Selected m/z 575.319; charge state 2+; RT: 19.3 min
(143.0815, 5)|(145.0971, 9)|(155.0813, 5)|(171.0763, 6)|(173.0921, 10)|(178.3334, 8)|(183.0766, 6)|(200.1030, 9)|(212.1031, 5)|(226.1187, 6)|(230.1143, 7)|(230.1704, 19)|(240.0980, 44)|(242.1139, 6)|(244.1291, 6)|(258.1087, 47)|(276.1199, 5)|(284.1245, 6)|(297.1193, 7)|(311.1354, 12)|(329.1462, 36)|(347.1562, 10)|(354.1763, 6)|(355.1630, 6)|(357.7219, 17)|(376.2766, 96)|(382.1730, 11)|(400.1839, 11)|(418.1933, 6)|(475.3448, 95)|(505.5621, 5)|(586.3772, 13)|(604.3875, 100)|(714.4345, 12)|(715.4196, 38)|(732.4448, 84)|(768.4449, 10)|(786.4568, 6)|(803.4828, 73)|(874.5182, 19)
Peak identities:
376.28,y1
475.34,y2
604.39,y3
732.44,y4
803.48,y5
874.52,y6
276.12,b3
347.16,b4
418.19,b5
586.38,y3-H2O
714.43,y4-H2O
715.42,y4-NH3
357.72,y4-H2O++
786.46,y5-NH3
258.11,b3-H2O
329.15,b4-H2O
400.18,b5-H2O
143.08,int. AA
145.10,int. TA-CO
155.08,int. TA-H2O
173.09,int. TA
200.10,int. AQ
226.12,int. TAA-H2O
244.13,int. TAA
230.17,cleaved tag
Top candidate: SSTAAQEVK[TMT6plex] (0.99)
Mods: a TMT 6/10/11-plex tag on K9
Calculated mass: 1148.6240 Da
Matched intensity: 84%
Backbone bonds with an ion: 6 of 8
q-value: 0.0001
Protein's organism: Homo sapiens

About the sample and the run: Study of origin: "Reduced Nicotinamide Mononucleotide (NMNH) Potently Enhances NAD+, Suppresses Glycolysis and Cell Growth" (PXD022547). Species sampled: Homo sapiens. Conditions of this sample: material: cultured cells. Digestion was done with trypsin. These are HCD spectra acquired on Orbitrap Fusion Lumos.